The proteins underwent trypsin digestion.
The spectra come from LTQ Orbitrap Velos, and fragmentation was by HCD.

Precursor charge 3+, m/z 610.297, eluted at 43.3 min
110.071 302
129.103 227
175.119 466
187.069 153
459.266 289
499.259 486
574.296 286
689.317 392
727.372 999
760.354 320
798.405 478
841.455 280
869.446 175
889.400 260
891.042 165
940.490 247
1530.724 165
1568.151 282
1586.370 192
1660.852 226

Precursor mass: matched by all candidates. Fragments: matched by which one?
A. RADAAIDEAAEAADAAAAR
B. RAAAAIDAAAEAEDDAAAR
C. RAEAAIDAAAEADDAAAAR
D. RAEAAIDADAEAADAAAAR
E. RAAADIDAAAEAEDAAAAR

Result: C, RAEAAIDAAAEADDAAAAR.

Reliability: 99%
Assigned peaks:
175.119: y1 +R
459.266: y5
574.296: y6 +D
689.317: y7 +D
760.354: y8 +A
889.400: y9 +E
499.259: b5
727.372: b7 +ID
798.405: b8 +A
869.446: b9 +A
940.490: b10 +A
841.455: a9
187.069: int(DA)